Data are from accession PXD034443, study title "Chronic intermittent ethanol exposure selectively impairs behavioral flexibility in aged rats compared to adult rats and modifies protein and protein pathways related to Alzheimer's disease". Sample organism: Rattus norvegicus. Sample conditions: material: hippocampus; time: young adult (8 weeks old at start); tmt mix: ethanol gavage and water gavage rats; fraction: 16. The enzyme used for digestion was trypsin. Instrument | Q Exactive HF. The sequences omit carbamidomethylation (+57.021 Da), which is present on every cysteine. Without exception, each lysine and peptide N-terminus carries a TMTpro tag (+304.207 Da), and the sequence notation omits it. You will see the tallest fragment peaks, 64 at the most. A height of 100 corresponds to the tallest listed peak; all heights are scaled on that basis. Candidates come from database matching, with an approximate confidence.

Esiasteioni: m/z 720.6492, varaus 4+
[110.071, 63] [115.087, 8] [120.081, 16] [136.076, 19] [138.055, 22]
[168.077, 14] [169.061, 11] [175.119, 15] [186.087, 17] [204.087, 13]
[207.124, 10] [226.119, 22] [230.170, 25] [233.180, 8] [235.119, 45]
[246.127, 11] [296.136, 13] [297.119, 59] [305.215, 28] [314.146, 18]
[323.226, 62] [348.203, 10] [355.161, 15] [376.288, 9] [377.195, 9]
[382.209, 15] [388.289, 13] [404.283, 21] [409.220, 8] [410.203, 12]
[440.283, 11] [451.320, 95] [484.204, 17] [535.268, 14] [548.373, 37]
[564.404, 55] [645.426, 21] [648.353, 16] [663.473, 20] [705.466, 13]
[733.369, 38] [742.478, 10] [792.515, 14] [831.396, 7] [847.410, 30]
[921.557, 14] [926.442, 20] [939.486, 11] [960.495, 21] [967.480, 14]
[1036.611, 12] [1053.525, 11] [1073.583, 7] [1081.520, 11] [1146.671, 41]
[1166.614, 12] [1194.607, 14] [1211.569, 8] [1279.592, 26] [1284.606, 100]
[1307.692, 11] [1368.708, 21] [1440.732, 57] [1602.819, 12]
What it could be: {"QGQIINPSEDPHLPQEEVLK": "probable"}
PTMs: only the fixed ones | Chemical formula: C115[13C]14H209N29[15N]4O40 | Monoisotopic mass: 2878.5686 Da | Mass error: -0.3 ppm | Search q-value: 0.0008
Matched peaks:
[110.071, 63][imm(H)] [115.087, 8][unknown] [120.081, 16][unknown] [136.076, 19][unknown] [138.055, 22][unknown]
[168.077, 14][unknown] [169.061, 11][unknown] [175.119, 15][unknown] [186.087, 17][unknown] [204.087, 13][unknown]
[207.124, 10][unknown] [226.119, 22][unknown] [230.170, 25][unknown] [233.180, 8][unknown] [235.119, 45][unknown]
[246.127, 11][unknown] [296.136, 13][unknown] [297.119, 59][unknown] [305.215, 28][whole tag] [314.146, 18][unknown]
[323.226, 62][unknown] [348.203, 10][internal PHL] [355.161, 15][internal PQE] [376.288, 9][unknown] [377.195, 9][unknown]
[382.209, 15][unknown] [388.289, 13][unknown] [404.283, 21][unknown] [409.220, 8][unknown] [410.203, 12][unknown]
[440.283, 11][unknown] [451.320, 95][y1] [484.204, 17][internal PQEE] [535.268, 14][unknown] [548.373, 37][unknown]
[564.404, 55][y2] [645.426, 21][unknown] [648.353, 16][unknown] [663.473, 20][y3] [705.466, 13][unknown]
[733.369, 38][unknown] [742.478, 10][unknown] [792.515, 14][y4] [831.396, 7][unknown] [847.410, 30][unknown]
[921.557, 14][y5] [926.442, 20][unknown] [939.486, 11][unknown] [960.495, 21][unknown] [967.480, 14][unknown]
[1036.611, 12][unknown] [1053.525, 11][unknown] [1073.583, 7][unknown] [1081.520, 11][unknown] [1146.671, 41][y7]
[1166.614, 12][unknown] [1194.607, 14][unknown] [1211.569, 8][unknown] [1279.592, 26][unknown] [1284.606, 100][unknown]
[1307.692, 11][unknown] [1368.708, 21][b10-H2O] [1440.732, 57][unknown] [1602.819, 12][b12-H2O]